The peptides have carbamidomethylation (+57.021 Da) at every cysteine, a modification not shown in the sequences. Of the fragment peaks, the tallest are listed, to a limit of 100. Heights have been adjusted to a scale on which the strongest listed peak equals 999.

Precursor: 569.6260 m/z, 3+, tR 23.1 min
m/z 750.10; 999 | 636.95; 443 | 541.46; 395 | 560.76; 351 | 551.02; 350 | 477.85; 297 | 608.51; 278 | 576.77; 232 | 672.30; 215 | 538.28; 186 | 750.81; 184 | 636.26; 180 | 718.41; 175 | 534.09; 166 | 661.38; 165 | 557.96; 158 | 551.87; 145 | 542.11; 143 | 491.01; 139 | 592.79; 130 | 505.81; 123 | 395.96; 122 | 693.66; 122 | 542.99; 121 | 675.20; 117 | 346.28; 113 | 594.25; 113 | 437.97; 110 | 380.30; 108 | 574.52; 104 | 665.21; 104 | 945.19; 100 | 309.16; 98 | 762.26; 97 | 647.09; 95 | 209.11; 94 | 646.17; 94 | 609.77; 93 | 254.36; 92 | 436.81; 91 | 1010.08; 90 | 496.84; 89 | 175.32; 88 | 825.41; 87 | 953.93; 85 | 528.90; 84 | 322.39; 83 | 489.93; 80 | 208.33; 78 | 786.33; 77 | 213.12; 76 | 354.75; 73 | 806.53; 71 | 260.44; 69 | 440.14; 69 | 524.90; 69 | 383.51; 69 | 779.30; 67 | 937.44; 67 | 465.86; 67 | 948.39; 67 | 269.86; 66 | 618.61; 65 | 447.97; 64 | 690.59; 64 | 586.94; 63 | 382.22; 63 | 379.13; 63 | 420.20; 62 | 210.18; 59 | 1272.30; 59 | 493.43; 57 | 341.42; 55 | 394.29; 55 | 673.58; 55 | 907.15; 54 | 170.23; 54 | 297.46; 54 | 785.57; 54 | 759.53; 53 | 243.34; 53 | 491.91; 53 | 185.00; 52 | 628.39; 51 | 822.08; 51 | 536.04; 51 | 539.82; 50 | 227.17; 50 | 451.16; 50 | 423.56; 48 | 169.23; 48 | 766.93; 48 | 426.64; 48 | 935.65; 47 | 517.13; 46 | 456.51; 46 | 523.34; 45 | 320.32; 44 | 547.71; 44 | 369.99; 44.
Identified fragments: y1 +R (175.32), y4 +AYE (538.28), y5 +H (675.20), y6 +S (762.26), y8 +DA (948.39), y11++ +PGI (608.51), y12++ +G (636.95), y14++ +LI (750.10), y15++ +A (785.57), b2 +HA (209.11), b7 (646.17), b8 +I (759.53), b8++ (380.30), b9++ +D (437.97), b15++ (766.93), y10-H2O++ (551.02), y13++ or b14-H2O++ (693.66)
Best candidate: HALIGPGIDASHAYER (confidence 99%)
PTMs: none
Chemical formula: C75H115N23O23
Monoisotopic mass: 1705.8536 Da
Precursor error: +1.5 ppm
Matched intensity: 30%
Bond coverage: 11 of 15
Source protein: Putative aminopeptidase FrvX (C8U37_10184, A0A2T5IQZ8)
Measured neutral mass: 1705.856 Da
Order not shown by the fragments: P6-G7, A13-E15

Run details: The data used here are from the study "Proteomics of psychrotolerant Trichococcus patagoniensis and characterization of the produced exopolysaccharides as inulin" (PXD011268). The sample was taken from Trichococcus patagoniensis. The study examines cold adaptation in the psychrotolerant bacterium Trichococcus patagoniensis, which grows best at 30 °C but can grow below 0 °C and produces exopolysaccharide in the cold. Proteomes of cells grown at 0 °C and 30 °C were compared in quadruplicate cultures. Each sample was split into 4 gel slices, and the exopolysaccharide was characterised. The sample: strain: DSM 18806T; material: cells; treatment: growth at 30 °C; extract: French press lysate, in-gel tryptic digest; fraction: gel slice b. Peptides were produced with trypsin as the protease. These are CID spectra acquired on LTQ Orbitrap. Low-resolution MS/MS; allow 0.5 m/z on fragment masses.